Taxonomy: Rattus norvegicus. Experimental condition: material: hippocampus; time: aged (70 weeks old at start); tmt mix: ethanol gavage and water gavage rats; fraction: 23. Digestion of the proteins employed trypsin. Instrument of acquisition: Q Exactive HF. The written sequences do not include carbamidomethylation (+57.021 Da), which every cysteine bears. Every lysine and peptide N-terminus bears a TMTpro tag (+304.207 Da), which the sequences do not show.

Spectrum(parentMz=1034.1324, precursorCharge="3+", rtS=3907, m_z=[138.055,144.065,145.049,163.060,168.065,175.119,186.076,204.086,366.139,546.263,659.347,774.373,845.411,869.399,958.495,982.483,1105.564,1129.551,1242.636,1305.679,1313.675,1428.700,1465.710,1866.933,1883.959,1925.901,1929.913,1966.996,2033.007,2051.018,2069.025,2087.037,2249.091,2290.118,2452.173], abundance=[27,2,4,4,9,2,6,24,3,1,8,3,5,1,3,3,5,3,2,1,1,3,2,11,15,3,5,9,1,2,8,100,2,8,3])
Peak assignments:
mz,ion
175.119,y1 +R
546.263,y4 +NQE
659.347,y5 +I
774.373,y6 +D
845.411,y7 +A
958.495,y8 +L
1105.564,y9 +F
1305.679,y11 +SI
1465.710,y12 +C
138.055,HexNAc fragment
144.065,HexNAc fragment
168.065,HexNAc-2H2O
186.076,HexNAc-H2O
204.086,HexNAc
366.139,HexHexNAc
1883.959,Y0
2087.037,Y1
2290.118,Y2
2452.173,Y3
Candidates:
* N[Glycan:HexNAc2Hex5]CSIFLADINQER: probable
Mods: an N-glycan of composition HexNAc2Hex5 on N1 | Formula: C120[13C]7H207N23[15N]2O61S | Theoretical neutral mass: 3099.3761 Da | Precursor mass error: -0.2 ppm | Matched intensity: 79% | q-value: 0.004 | Protein match: Palmitoyl-protein thioesterase 1 (Ppt1, P45479) | Protein positions: 197-209 | Taxon: Rattus norvegicus